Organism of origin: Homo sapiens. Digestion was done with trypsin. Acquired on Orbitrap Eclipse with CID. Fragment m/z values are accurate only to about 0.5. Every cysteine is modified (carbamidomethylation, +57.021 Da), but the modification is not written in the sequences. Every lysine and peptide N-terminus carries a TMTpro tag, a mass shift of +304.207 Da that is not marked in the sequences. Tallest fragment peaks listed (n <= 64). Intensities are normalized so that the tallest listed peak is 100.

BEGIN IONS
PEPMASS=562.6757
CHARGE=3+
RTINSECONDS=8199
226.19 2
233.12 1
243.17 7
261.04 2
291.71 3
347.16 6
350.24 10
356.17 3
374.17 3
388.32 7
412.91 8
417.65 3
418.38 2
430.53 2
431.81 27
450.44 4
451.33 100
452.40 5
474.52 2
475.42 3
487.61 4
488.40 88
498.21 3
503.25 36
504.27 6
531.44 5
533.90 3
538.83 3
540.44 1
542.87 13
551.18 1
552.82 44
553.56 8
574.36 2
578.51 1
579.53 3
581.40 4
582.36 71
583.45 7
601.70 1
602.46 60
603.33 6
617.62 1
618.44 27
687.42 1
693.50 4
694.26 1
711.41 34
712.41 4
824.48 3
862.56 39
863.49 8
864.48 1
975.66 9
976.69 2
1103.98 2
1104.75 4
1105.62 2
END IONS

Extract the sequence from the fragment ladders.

A neutral mass of 1685.005 Da follows from the precursor at m/z 562.6757 with charge 3+.

y series, C-terminal end first, starting from the mass of water plus a proton (19.018):
y1 451.33: +432.31 = K(+304.21)
y2 582.36: +131.03 = M
y3 711.41: +129.05 = E
y4 824.48: +113.07 = L/I
Whole peptide (MH+) minus the last y ion: 861.53 = residues left unassigned

b ladder, read from the N-terminal end, beginning with a proton (1.007):
b1 418.38: +417.37 = L/I with the terminal +304.21
b2 531.44: +113.06 = L/I
b3 602.46: +71.02 = A
b5 862.56: +260.10 = a gap, perhaps E + M, or F + L/I, or L/I + M(+15.99), or P + Y
b6 975.66: +113.10 = L/I
b7 1104.75: +129.09 = E
The last b ion falls 563.25 short of MH+ minus water, which corresponds to a gap, perhaps K(+304.21) + M

Combined: LLA[gap 260.10]LEMK. These steps give only the mass of each gap. Leu and Ile weigh the same, so both are written L.

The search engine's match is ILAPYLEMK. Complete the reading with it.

260.10 Da is PY, whose residues add up to 260.116.
Total: 1685.008 Da calculated, 1685.005 Da from the precursor.

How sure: 99%
Fragment ions: {"y2++": 291.71, "b4++": 350.24, "y3++": 356.17, "y4++": 412.91, "b1+": 418.38, "b5++": 431.81, "y1+": 451.33, "y1+ isotope": 452.40, "b6++": 488.40, "b2+": 531.44, "y6-H2O++": 533.90, "y6++": 542.87, "b7++": 552.82, "y2+": 582.36, "y2+ isotope": 583.45, "b3+": 602.46, "b3+ isotope": 603.33, "b8++": 618.44, "y3-H2O+": 693.50, "y3+": 711.41, "y3+ isotope": 712.41, "y4+": 824.48, "b5+": 862.56, "b5+ isotope": 863.49, "b6+": 975.66, "b6+ isotope": 976.69, "b7+": 1104.75, "b7+ isotope": 1105.62}